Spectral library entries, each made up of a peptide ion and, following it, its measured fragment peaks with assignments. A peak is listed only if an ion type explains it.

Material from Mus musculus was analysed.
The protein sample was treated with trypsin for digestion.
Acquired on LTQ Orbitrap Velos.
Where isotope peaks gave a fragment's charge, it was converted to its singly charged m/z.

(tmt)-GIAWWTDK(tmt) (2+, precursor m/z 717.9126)
230.172 <999> "tag ion"
287.194 <196> "b1"
372.284 <217> "a2"
376.278 <428> "y1"
400.279 <276> "b2"
443.325 <72> "a3"
471.318 <442> "b3"
491.308 <117> "y2"
592.356 <186> "y3"
629.406 <154> "a4"
657.399 <223> "b4"
778.440 <272> "y4"
815.480 <37> "a5"
843.479 <149> "b5"
1035.557 <201> "y6"
1059.560 <114> "b7"
Conf.: 99%

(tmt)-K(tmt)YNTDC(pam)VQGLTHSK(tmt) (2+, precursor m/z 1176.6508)
110.073 <174> "imm. H"
230.174 <919> "tag ion"
376.283 <204> "y1"
463.315 <440> "y2"
559.444 <150> "a1"
587.439 <357> "b1"
600.379 <361> "y3"
701.428 <292> "y4"
722.517 <126> "a2"
769.905 <64> "b9++"
864.552 <105> "b3"
867.972 <61> "b11-H2O++"
871.537 <114> "y6"
1080.627 <608> "b5"
1254.656 <111> "b6"
1255.681 <56> "y9-NH3"
1272.705 <282> "y9"
1353.738 <64> "b7"
2352.331 <999> "parent"
Conf.: 99%

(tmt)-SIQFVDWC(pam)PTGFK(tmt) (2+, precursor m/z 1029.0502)
159.092 <100> "imm. W"
230.171 <777> "tag ion"
242.149 <50> "int. IQ"
289.209 <148> "a1"
317.203 <551> "b1"
375.206 <56> "int. QFV"
376.276 <300> "y1"
402.292 <239> "a2"
430.287 <417> "b2"
523.344 <78> "y2"
530.352 <94> "a3"
558.346 <758> "b3"
580.367 <304> "y3"
677.421 <185> "a4"
681.408 <60> "y4"
705.413 <492> "b4"
778.469 <999> "y5"
804.487 <155> "b5"
919.510 <849> "b6"
952.513 <315> "y6"
1077.591 <90> "a7"
1105.598 <184> "b7"
1138.589 <198> "y7"
1253.622 <80> "y8"
Conf.: 99%

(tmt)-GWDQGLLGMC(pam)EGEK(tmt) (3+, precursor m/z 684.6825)
230.171 <198> "tag ion"
376.277 <314> "y1"
562.341 <766> "y3"
691.386 <477> "y4"
773.380 <999> "b5"
865.434 <584> "y5"
886.465 <774> "b6"
999.556 <387> "b7"
1053.498 <363> "y7"
1056.575 <711> "b8"
Conf.: 99%